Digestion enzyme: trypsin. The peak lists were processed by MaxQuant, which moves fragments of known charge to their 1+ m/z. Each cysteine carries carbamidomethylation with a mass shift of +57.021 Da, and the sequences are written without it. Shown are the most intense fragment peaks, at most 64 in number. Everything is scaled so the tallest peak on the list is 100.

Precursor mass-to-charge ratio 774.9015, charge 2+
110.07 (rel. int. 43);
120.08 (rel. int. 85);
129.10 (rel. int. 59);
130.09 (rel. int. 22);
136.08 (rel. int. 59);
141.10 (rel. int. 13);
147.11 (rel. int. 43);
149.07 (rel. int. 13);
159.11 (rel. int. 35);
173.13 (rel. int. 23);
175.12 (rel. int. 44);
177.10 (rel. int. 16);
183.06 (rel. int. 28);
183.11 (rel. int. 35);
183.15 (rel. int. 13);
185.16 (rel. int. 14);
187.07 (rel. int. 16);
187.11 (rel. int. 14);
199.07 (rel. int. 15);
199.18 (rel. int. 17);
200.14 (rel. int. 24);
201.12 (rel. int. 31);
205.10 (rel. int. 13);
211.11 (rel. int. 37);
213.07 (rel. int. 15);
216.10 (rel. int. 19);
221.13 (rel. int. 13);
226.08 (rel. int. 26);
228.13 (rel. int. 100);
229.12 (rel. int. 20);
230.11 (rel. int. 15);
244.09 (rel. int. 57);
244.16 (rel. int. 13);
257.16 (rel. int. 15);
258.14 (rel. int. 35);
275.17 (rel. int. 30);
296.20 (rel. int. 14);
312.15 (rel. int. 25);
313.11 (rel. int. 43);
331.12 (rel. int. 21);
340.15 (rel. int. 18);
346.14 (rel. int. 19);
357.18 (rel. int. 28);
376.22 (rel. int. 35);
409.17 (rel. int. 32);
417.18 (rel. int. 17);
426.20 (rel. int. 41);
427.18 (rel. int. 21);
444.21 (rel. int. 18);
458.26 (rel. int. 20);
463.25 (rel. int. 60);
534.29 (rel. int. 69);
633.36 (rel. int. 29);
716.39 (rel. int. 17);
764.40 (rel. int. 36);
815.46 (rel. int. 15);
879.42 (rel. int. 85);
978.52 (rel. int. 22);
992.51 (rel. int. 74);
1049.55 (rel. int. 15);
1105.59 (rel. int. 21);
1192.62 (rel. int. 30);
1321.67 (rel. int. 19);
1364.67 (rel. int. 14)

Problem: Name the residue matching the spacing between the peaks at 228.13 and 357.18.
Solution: The difference is 129.05, which corresponds to glutamate (E), residue mass 129.04.

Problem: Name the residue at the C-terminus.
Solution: Lysine [K].

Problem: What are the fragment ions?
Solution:
129.10: y1-H2O
130.09: y1-NH3
147.11: y1
173.13: int(SL-CO)
183.11: int(SL-H2O)
200.14: a2
201.12: int(SL)
211.11: b2-NH3
216.10: int(NE-CO)
226.08: int(NE-H2O)
228.13: b2
229.12: int(ID)
230.11: int(TQ)
244.09: int(NE)
257.16: y2-H2O
258.14: y2-NH3
275.17: y2
313.11: int(NES-H2O)
331.12: int(NES)
340.15: b3-NH3
346.14: int(DMV)
357.18: b3
376.22: y3
417.18: int(DMVA)
426.20: b4-H2O
427.18: b4-NH3
444.21: b4
463.25: y4
534.29: y5
633.36: y6
764.40: y7
879.42: y8
992.51: y9
1105.59: y10
1192.62: y11
1321.67: y12

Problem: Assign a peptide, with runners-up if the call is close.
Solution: INESLIDMVASTQK, very high, 99%